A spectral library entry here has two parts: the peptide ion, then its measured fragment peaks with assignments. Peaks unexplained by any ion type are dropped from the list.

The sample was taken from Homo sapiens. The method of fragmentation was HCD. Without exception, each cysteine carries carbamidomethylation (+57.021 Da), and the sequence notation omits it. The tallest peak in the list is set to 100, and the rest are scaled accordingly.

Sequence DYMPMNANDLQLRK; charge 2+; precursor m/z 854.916
129.103	15	y1-H2O
130.087	10	y1-NH3
136.076	32	Imm-Y
147.113	13	y1
186.088	3	NA internal
201.106	19	MP-CO internal
229.101	17	MP internal
251.104	100	a2
279.098	63	b2
303.214	4	y2
343.145	14	PMN internal
414.185	5	PMNA internal
416.305	5	y3
528.227	3	PMNAN internal
536.303	4	y9^2+
544.360	10	y4
601.816	4	y10^2+
641.838	6	y11-NH3^2+
642.336	6	y11-NH3^2+ isotope
643.255	10	PMNAND internal
650.349	46	y11^2+
657.444	42	y5
715.876	3	y12^2+
772.470	11	y6
869.488	5	y7-NH3
886.515	32	y7
957.556	19	y8
1054.563	15	y9-NH3
1071.594	36	y9
1202.647	6	y10
1282.665	5	y11-NH3
1299.689	61	y11
Conf.: 99%

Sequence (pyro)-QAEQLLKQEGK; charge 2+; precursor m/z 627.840
129.103	50	y1-H2O
130.087	12	y1-NH3
147.114	11	y1
155.082	12	a2
183.077	24	b2
186.124	11	y2-H2O
204.135	58	y2
240.099	36	EQ-H2O internal
242.187	6	LK internal
258.110	32	EQ internal
284.126	6	a3
312.120	58	b3
315.168	26	y3-H2O
329.148	20	AEQ internal
333.178	10	y3
386.202	6	KQE internal
422.167	10	b4-H2O
440.180	100	b4
443.228	9	y4-H2O
444.216	37	y4-NH3
461.237	32	y4
463.776	6	y8-NH3^2+
546.272	6	b10-NH3^2+
553.265	52	b5
571.323	22	y5-H2O
572.310	7	y5-NH3
589.333	52	y5
684.412	7	y6-H2O
702.416	65	y6
797.487	6	y7-H2O
815.502	32	y7
1051.548	19	b9
Conf.: 99%

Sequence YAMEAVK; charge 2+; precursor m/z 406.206
129.103	6	y1-H2O
130.087	5	y1-NH3
136.076	100	Imm-Y
147.113	12	y1
175.090	2	AM-CO internal
201.087	2	EA internal
203.085	5	AM internal
207.113	48	a2
228.171	1	y2-H2O
233.096	1	ME-CO internal
235.108	17	b2
246.182	9	y2
261.091	7	ME internal
289.155	1	y5^2+
300.156	2	EAV internal
317.219	11	y3
332.128	24	AME internal
397.693	3	precursor-NH3^2+
403.165	9	AMEA internal
428.251	4	y4-H2O
431.197	4	MEAV internal
446.262	11	y4
577.303	51	y5
648.340	47	y6
Conf.: 99%

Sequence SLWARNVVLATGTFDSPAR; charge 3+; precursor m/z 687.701
120.081	16	Imm-F
159.078	4	TG internal
159.092	31	Imm-W
173.128	42	a2
175.119	20	y1
186.124	5	NV-CO internal
201.124	16	b2
214.119	5	NV internal
326.183	12	y3-NH3
343.209	13	y3
414.229	24	b7^2+
416.700	8	y8-H2O^2+
430.241	100	y4
463.765	16	b8^2+
467.225	4	y9-H2O^2+
502.743	5	y10-H2O^2+
520.305	12	b9^2+
545.268	61	y5
692.337	40	y6
728.382	27	b6
793.382	34	y7
799.457	19	a7
827.452	58	b7
832.392	17	y8-H2O
850.405	81	y8
898.529	14	a8
921.983	8	y17-H2O^2+
922.489	12	y17-H2O^2+ isotope
926.520	93	b8
933.447	24	y9-H2O
951.451	46	y9
1004.480	29	y10-H2O
1011.604	9	a9
1022.490	31	y10
1039.598	65	b9
1110.634	24	b10
1117.567	18	y11-H2O
1118.571	18	y11-H2O isotope
1135.569	18	y11
Conf.: 99%

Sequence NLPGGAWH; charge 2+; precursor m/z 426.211
110.072	14	Imm-H
127.087	1	PG-CO internal
155.082	6	PG internal
156.077	44	y1
159.092	9	Imm-W
200.140	100	a2
212.103	12	PGG internal
228.134	12	b2
258.125	1	AW internal
283.140	34	PGGA internal
312.648	42	y6^2+
324.145	6	y2-H2O
325.188	1	b3
342.157	21	y2
372.168	2	GGAW internal
413.193	1	y3
469.220	24	PGGAW internal
527.236	27	y5
624.290	50	y6
Conf.: 99%

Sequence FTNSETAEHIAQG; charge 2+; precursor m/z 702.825
110.072	14	Imm-H
120.082	100	Imm-F
186.089	47	y2-H2O
187.072	37	y2-NH3
200.104	16	AQ internal
201.088	7	AE internal
202.083	14	NS internal
204.099	16	y2
216.099	9	TN internal
221.129	66	a2
223.157	11	HI-CO internal
231.114	21	b2-H2O
249.099	9	EH-H2O internal
249.125	34	b2
251.151	17	HI internal
258.109	10	y3-NH3
267.110	12	EH internal
338.146	18	AEH internal
345.157	10	b3-H2O
363.169	9	b3
380.194	12	EHI internal
432.186	8	b4-H2O
439.196	20	TAEH internal
451.232	22	AEHI internal
500.211	7	b9-H2O^2+
525.282	29	y5
654.323	8	y6
725.367	16	y7
826.409	27	y8
937.438	7	y9-H2O
955.455	12	y9
999.413	7	b9-H2O
1017.438	14	b9
1042.478	13	y10
1130.524	9	b10
1139.509	9	y11-NH3
1156.516	16	y11
1201.558	15	b11
Conf.: 99%